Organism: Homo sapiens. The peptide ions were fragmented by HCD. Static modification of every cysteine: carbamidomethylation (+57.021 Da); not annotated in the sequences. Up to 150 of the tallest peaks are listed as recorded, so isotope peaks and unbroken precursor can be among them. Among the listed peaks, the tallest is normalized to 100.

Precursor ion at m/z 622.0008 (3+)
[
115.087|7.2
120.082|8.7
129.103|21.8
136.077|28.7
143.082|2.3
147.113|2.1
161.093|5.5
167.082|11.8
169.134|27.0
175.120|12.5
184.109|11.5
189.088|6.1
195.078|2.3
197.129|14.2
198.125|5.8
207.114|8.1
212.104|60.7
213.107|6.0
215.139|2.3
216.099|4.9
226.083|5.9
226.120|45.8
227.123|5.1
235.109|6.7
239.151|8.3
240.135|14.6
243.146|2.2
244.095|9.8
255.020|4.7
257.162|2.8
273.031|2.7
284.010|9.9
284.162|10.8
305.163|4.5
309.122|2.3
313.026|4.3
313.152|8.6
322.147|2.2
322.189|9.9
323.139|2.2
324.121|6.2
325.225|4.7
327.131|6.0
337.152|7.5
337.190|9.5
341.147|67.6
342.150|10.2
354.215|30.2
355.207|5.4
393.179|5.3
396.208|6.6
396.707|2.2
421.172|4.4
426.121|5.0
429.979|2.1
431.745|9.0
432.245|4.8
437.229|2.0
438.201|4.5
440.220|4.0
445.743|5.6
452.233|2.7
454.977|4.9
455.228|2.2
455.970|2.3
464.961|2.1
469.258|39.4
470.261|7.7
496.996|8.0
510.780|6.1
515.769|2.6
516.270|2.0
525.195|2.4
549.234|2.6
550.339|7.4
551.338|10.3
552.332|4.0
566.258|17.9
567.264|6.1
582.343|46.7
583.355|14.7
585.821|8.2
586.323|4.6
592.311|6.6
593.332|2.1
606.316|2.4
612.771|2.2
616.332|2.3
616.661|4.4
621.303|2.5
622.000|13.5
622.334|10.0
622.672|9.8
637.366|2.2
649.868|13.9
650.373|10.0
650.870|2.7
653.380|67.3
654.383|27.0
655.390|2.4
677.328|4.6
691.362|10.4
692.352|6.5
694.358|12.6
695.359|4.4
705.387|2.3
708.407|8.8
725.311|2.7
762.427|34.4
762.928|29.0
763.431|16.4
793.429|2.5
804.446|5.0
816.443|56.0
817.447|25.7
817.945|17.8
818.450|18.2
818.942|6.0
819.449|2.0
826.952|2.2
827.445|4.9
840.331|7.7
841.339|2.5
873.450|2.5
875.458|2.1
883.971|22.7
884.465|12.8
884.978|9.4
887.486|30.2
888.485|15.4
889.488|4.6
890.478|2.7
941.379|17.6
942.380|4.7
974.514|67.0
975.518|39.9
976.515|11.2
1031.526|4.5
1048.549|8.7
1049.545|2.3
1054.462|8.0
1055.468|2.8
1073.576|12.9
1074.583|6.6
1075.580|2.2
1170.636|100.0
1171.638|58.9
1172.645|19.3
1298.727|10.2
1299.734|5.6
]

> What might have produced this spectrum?
PNEPQKPVSAYALFFR, confident, 99%

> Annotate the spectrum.
imm. F = 120.082, imm. Y = 136.077, internal-PV-CO = 169.134, y1 = 175.120, a2 = 184.109, b2-NH3 = 195.078, internal-PV = 197.129, internal-PQ-CO = 198.125, internal-AY-CO = 207.114, b2 = 212.104, b2 13C = 213.107, internal-NE-CO = 216.099, internal-NE-H2O = 226.083, internal-PQ = 226.120, internal-PQ 13C = 227.123, internal-AY = 235.109, internal-NE = 244.095, internal-QK = 257.162, internal-PVS = 284.162, y2-NH3 = 305.163, a3 = 313.152, y2 = 322.189, b3-H2O = 323.139, b3-NH3 = 324.121, internal-KPV = 325.225, b3 = 341.147, b3 13C = 342.150, internal-PQK = 354.215, internal-SAYA = 393.179, b7^2 = 396.208, b7^2 13C = 396.707, b4-NH3 = 421.172, b8-NH3^2 = 437.229, b4 = 438.201, b8^2 = 445.743, y3-NH3 = 452.233, y3 = 469.258, y3 13C = 470.261, b10-H2O^2 = 515.769, b10-H2O^2 13C = 516.270, b5-NH3 = 549.234, internal-PQKPV = 550.339, b5 = 566.258, b5 13C = 567.264, y4 = 582.343, y10^2 = 585.821, y10^2 13C = 586.323, parent^3 = 622.000, parent^3 13C = 622.334, parent^3 13C2 = 622.672, internal-PQKPVS = 637.366, y11^2 = 649.868, y11^2 13C = 650.373, y11^2 13C2 = 650.870, y5 = 653.380, y5 13C = 654.383, y5 13C2 = 655.390, b6-NH3 = 677.328, b6 = 694.358, b6 13C = 695.359, y12-NH3^2 = 705.387, y13^2 = 762.427, y13^2 13C = 762.928, y13^2 13C2 = 763.431, y6 = 816.443, y6 13C = 817.447, y6 13C2 = 818.450, y6 13C3 = 819.449, y14^2 = 826.952, b8-NH3 = 873.450, y15-NH3^2 = 875.458, y15^2 = 883.971, y15^2 13C = 884.465, y7 = 887.486, y7 13C = 888.485, y7 13C2 = 889.488, b8 = 890.478, y8 = 974.514, y8 13C = 975.518, y8 13C2 = 976.515, b10-NH3 = 1031.526, b10 = 1048.549, b10 13C = 1049.545, y9 = 1073.576, y9 13C = 1074.583, y9 13C2 = 1075.580, y10 = 1170.636, y10 13C = 1171.638, y10 13C2 = 1172.645, y11 = 1298.727, y11 13C = 1299.734

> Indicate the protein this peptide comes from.
Thymocyte selection-associated high mobility group box protein TOX (TOX, O94900), residues 258 to 273; it is shared, with other genes numbering 3.

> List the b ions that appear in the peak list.
b2, b3, b4, b5, b6, b7, b8 and b10.